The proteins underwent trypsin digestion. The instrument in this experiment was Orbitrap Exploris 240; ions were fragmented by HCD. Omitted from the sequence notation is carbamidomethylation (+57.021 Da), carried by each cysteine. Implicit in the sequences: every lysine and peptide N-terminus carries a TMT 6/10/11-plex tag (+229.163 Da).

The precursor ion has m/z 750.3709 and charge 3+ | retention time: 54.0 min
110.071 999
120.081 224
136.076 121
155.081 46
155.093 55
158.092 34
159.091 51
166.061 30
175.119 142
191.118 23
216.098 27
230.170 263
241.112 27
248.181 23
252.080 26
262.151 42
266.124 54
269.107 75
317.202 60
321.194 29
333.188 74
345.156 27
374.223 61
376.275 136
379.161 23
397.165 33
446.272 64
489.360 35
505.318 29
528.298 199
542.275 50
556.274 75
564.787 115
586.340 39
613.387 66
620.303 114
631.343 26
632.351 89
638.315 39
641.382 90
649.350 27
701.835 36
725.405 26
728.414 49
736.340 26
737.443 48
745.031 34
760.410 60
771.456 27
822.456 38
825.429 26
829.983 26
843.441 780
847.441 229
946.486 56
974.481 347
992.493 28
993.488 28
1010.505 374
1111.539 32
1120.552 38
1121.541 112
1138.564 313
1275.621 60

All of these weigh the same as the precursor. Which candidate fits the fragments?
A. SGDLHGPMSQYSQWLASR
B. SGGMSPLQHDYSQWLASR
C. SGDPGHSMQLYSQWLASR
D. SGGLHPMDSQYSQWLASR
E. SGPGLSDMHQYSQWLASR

(E)

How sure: high, 99%
Identified fragments: 110.071 imm H, 136.076 imm Y, 155.081 internal-GP, 158.092 y1-17, 159.091 imm W, 175.119 y1, 216.098 internal-SQ, 230.170 cleaved tag, 241.112 internal-MH-28, 262.151 y2, 266.124 internal-HQ, 269.107 internal-MH, 317.202 b1, 333.188 y3, 374.223 b2, 379.161 internal-QYS, 397.165 internal-MHQ, 446.272 y4, 528.298 b4, 556.274 b9^2, 613.387 a5, 620.303 b10^2, 632.351 y5, 638.315 y10^2, 641.382 b5, 701.835 b11^2, 728.414 b6, 736.340 b12-18^2, 760.410 y6, 825.429 b7-18, 843.441 b7, 847.441 y7, 946.486 a8, 974.481 b8, 992.493 y8-18, 993.488 y8-17, 1010.505 y8, 1111.539 b9, 1120.552 y9-18, 1121.541 y9-17, 1138.564 y9, 1275.621 y10